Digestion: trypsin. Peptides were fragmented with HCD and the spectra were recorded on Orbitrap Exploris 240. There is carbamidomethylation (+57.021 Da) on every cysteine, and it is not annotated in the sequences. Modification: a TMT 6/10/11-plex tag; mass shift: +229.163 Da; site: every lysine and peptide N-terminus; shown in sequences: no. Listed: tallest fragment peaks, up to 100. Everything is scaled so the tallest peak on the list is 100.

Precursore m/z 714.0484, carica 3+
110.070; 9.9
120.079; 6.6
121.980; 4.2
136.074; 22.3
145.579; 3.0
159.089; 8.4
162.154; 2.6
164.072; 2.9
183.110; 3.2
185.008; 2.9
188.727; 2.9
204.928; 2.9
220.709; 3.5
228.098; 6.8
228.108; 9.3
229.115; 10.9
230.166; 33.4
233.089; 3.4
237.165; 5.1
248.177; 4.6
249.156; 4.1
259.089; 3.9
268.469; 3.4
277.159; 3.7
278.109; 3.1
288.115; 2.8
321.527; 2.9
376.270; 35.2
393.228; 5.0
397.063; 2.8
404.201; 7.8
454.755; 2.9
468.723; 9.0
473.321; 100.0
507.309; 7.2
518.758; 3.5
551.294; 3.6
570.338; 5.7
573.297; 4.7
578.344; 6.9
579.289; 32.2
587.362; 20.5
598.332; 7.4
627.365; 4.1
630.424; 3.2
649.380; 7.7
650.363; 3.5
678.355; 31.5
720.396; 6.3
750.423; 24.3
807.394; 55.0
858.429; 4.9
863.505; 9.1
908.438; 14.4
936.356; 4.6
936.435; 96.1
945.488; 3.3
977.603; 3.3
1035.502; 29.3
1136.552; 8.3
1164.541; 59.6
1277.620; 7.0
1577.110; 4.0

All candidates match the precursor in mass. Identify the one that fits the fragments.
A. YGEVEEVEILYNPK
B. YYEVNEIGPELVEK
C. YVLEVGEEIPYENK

(A)
Matched b and y ions stand at 13 for A, 2 for B and 2 for C.

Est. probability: 99%
Annotation:
376.270	y_1
473.321	y_2
237.165	y_2^2
587.362	y_3
750.423	y_4
863.505	y_5
393.228	b_1
579.289	b_3
678.355	b_4
807.394	b_5
936.435	b_6
1035.502	b_7
1164.541	b_8
1277.620	b_9
570.338	y_3-NH3
551.294	a_3
650.363	a_4
908.438	a_6
1136.552	a_8
229.115	EV internal
259.089	EE internal
278.109	YN internal
136.074	Y immonium
230.166	tag ion